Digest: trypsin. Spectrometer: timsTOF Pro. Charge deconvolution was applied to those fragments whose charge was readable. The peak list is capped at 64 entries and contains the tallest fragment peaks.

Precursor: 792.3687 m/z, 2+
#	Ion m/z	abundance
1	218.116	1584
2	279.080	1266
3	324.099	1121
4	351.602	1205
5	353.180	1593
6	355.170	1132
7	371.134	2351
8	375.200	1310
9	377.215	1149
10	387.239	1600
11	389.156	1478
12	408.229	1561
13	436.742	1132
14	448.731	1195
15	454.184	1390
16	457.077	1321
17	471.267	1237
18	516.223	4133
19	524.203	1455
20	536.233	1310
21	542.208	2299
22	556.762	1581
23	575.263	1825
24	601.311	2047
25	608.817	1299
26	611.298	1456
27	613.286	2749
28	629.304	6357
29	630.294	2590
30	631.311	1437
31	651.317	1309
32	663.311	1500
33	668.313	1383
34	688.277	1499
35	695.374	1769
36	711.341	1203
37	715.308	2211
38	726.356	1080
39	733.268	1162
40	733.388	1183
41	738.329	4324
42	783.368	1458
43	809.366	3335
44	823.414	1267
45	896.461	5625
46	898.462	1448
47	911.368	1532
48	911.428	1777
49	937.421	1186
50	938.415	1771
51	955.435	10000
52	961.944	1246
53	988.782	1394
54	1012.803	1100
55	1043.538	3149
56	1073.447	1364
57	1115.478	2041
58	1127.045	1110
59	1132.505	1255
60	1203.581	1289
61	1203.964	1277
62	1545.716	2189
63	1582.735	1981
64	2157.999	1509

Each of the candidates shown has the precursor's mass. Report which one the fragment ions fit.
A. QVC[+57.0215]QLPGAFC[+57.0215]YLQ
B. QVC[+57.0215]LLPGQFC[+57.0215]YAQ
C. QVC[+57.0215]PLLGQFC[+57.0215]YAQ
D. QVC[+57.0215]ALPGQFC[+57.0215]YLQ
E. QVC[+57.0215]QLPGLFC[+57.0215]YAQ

Selected: E, QVC[+57.0215]QLPGLFC[+57.0215]YAQ. Matching the b and y ions to the spectrum gives 5 for A, 5 for B, 5 for C, 1 for D and 10 for E.

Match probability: 0.99
Fragment annotation: y2 = 218.116, b3-NH3 = 371.134, b4 = 516.223, int(FC[+57.0215]YA) = 542.208, int(PGLFC[+57.0215]) = 575.263, a5 = 601.311, b5-H2O = 611.298, b5 = 629.304, y5 = 688.277, b6 = 726.356, int(PGLFC[+57.0215]Y) = 738.329, b7 = 783.368, b8 = 896.461, y8-NH3 = 938.415, y8 = 955.435, b9 = 1043.538, b10 = 1203.581